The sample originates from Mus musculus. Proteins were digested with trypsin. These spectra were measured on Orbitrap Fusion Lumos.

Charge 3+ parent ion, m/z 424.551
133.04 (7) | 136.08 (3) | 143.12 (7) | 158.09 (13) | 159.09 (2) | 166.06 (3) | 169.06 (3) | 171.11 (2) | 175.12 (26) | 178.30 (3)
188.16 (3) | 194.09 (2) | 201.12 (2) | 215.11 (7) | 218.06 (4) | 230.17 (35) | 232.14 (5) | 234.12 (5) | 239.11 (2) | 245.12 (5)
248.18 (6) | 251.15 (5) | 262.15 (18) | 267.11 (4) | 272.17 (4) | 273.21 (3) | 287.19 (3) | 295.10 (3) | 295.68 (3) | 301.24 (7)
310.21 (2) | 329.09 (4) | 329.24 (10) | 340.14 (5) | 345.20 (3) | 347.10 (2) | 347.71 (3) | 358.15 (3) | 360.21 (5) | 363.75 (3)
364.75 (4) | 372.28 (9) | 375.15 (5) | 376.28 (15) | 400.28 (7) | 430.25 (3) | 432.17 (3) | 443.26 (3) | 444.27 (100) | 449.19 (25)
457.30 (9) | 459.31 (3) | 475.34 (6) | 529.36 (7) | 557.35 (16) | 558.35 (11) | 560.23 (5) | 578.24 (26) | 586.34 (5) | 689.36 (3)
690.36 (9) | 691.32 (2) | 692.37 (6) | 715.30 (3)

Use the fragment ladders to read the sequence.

The neutral mass is 1270.631 Da for the 3+ precursor at m/z 424.551.

Here is the y series, read from the C-terminus and starting from water plus a proton (19.018):
y1 175.12: +156.10 = R
y2 232.14: +57.02 = G
y4 449.19: +217.05 = possibly C(+57.02) + G
y5 578.24: +129.05 = E
y6 715.30: +137.06 = H
From the last y ion to the intact peptide (MH+): 556.34 = a gap, left open

b ladder (N-terminus first), start = proton (1.007):
b1 329.24: +328.23 = V with the terminal +229.16
b2 444.27: +115.03 = D
b3 557.35: +113.08 = L/I

Putting the steps together: [TMT6plex]-VDLHE(217.05 Da)GR. This is not a full sequence. L stands for leucine or isoleucine, which have the same mass.

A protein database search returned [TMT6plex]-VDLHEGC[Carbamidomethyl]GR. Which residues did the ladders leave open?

The gap of 217.05 is GC[Carbamidomethyl], calculated 217.052.
Total: 1270.629 Da calculated, 1270.631 Da from the precursor.

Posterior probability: 0.99
Marked peaks: 133.04: immonium C(cam), 158.09: y1-NH3, 175.12: y1, 215.11: y2-NH3, 218.06: internal GC[Carbamidomethyl], 230.17: cleaved tag, 232.14: y2, 239.11: internal HE-CO, 251.15: internal LH, 267.11: internal HE, 301.24: a1, 329.09: internal EGC[Carbamidomethyl]-H2O, 329.24: b1, 347.10: internal EGC[Carbamidomethyl], 347.71: b4^2, 358.15: y6^2, 375.15: y3-NH3, 432.17: y4-NH3, 444.27: b2, 449.19: y4, 529.36: a3, 557.35: b3, 560.23: y5-H2O, 578.24: y5, 715.30: y6